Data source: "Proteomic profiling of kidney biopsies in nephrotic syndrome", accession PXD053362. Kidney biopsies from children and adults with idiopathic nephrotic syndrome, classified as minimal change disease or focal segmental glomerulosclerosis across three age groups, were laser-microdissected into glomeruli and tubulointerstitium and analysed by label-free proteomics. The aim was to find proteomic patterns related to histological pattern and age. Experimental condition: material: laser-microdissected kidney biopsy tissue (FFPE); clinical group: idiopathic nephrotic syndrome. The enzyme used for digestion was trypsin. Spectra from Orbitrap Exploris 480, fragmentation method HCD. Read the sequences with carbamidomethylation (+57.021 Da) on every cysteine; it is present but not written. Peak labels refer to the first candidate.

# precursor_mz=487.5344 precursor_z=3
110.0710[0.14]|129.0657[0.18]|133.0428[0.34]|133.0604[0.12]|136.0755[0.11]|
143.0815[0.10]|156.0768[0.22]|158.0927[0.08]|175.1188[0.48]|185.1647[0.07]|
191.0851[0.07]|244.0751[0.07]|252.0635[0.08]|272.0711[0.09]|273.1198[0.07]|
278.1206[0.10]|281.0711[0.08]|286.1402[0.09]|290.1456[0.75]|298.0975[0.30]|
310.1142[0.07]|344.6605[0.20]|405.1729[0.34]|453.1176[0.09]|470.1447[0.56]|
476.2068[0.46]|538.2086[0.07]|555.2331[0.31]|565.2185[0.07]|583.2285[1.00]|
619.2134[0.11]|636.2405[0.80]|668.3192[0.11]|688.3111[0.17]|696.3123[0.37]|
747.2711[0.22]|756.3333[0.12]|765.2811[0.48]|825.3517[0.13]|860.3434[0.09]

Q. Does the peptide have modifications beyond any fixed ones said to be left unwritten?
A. No, there is none to report.

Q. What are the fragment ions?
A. y1 = 175.1188; y2 = 290.1456; y3 = 405.1729; y4 = 476.2068; y5 = 636.2405; y6 = 765.2811; b2 = 298.0975; b4 = 470.1447; b5 = 583.2285; b6 = 696.3123; b7 = 825.3517; y1-NH3 = 158.0927; y2-NH3 = 273.1198; y5-NH3 = 619.2134; y5-NH3++ = 310.1142; y6-H2O = 747.2711; b5-H2O = 565.2185; a1 = 133.0428; a5 = 555.2331; a6 = 668.3192; int GDL = 286.1402; Imm-H = 110.0710

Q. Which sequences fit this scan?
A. CHGDLLECADDR
Certainty: almost certain, 99%
Close rivals: nothing close

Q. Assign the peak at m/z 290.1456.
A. At m/z 290.1456 the ion is y2, which denotes the last 2 residues (DR), charge 1+.

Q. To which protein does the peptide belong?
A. Albumin (ALB, P02768), residues 270 to 281; it is shared, with other genes numbering 1.